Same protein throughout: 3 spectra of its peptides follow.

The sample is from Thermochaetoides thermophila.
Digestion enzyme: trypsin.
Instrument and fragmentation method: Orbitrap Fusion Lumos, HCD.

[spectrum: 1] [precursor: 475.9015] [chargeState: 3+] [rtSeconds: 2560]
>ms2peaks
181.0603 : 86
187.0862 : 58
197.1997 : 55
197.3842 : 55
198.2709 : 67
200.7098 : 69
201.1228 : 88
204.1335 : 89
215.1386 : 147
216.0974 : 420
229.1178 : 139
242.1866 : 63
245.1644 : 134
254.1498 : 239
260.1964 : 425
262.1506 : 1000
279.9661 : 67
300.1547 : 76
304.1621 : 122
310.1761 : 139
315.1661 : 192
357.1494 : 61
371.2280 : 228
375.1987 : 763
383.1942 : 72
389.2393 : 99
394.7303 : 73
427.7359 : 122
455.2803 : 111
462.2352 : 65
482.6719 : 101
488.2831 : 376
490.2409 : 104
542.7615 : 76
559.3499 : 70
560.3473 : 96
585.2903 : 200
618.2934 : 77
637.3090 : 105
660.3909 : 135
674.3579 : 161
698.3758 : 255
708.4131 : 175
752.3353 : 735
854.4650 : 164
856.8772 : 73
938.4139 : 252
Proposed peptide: GREFFDWIAER (prob. 99%)
Annotation:
- y2, 304.1621
- y3, 375.1987
- y4, 488.2831
- b4, 490.2409
- b5, 637.3090
- y5, 674.3579
- b6, 752.3353
- b7, 938.4139

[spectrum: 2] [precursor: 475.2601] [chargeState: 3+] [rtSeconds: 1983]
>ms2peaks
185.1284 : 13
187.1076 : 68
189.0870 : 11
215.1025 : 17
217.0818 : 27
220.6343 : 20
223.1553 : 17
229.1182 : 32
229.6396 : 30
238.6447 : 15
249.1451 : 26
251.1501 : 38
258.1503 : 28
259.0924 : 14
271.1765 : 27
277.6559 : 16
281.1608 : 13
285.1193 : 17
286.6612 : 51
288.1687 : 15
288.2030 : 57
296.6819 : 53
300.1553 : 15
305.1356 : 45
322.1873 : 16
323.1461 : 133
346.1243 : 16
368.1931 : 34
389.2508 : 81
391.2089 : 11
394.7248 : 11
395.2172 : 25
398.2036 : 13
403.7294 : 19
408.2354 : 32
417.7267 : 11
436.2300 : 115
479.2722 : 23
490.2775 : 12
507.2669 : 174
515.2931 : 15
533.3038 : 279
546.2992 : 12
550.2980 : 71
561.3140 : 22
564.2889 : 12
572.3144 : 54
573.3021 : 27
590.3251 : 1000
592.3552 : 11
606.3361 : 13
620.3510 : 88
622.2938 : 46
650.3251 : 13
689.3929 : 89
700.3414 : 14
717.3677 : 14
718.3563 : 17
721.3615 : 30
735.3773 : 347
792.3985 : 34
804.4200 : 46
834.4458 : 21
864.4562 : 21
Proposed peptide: GQHLALDVGGSTLR (prob. 99%)
Annotation:
- LA internal, 185.1284
- DV-CO internal, 187.1076
- ST internal, 189.0870
- DV internal, 215.1025
- HL-CO internal, 223.1553
- LD internal, 229.1182
- y4-H2O 2+, 229.6396
- y4 2+, 238.6447
- HL internal, 251.1501
- y5-H2O 2+, 258.1503
- y2-NH3, 271.1765
- y6-H2O 2+, 286.6612
- y2, 288.2030
- ALD internal, 300.1553
- b3-H2O, 305.1356
- HLA internal, 322.1873
- b3, 323.1461
- b7 2+, 368.1931
- y3, 389.2508
- a4, 408.2354
- b8 2+, 417.7267
- b4, 436.2300
- a5, 479.2722
- b5, 507.2669
- y5-H2O, 515.2931
- y5, 533.3038
- y6-H2O, 572.3144
- y6-NH3, 573.3021
- y6, 590.3251
- a6, 592.3552
- b6, 620.3510
- y7, 689.3929
- b7-H2O, 717.3677
- b7-NH3, 718.3563
- b7, 735.3773
- y8, 804.4200
- b8, 834.4458

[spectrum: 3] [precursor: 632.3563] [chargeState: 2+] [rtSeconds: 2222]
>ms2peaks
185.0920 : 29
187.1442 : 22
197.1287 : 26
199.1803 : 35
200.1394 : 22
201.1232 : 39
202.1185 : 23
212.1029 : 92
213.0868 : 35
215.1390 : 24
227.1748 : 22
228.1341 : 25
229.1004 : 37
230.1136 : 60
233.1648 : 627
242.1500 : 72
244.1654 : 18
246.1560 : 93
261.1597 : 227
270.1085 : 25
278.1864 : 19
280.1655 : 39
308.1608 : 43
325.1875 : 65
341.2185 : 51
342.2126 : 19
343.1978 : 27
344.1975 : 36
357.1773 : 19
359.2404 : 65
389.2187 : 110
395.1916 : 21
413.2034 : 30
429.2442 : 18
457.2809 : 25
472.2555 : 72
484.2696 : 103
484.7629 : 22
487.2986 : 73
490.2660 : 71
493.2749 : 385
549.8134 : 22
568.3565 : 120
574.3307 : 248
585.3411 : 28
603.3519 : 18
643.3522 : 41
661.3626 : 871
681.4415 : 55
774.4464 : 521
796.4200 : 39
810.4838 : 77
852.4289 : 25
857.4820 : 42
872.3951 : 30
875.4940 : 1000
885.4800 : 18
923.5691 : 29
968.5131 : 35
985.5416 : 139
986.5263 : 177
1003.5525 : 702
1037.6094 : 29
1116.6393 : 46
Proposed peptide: FLQTLSSQIAR (prob. 99%)
Annotation:
- TL-CO internal, 187.1442
- TL-H2O internal, 197.1287
- LS internal, 201.1232
- QT-CO internal, 202.1185
- QT-H2O internal, 212.1029
- TL internal, 215.1390
- QT internal, 230.1136
- a2, 233.1648
- LQ internal, 242.1500
- y2, 246.1560
- b2, 261.1597
- LQT-H2O internal, 325.1875
- y3-NH3, 342.2126
- LQT internal, 343.1978
- y3, 359.2404
- b3, 389.2187
- y8-H2O 2+, 429.2442
- b4-H2O, 472.2555
- y4, 487.2986
- b4, 490.2660
- y9-H2O 2+, 493.2749
- y10-H2O 2+, 549.8134
- y5, 574.3307
- b5-H2O, 585.3411
- b5, 603.3519
- y6-H2O, 643.3522
- y6, 661.3626
- y7, 774.4464
- y8-H2O, 857.4820
- y8, 875.4940
- y9-H2O, 985.5416
- y9-NH3, 986.5263
- y9, 1003.5525
- y10, 1116.6393

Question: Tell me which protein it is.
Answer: Phosphotransferase (CTHT_0041180, G0SA67, Chaetomium thermophilum).

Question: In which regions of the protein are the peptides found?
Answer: GQHLALDVGGSTLR (115-128), GREFFDWIAER (159-169), FLQTLSSQIAR (422-432).

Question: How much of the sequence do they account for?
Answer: covered=36; length=549 residues; coverage=7%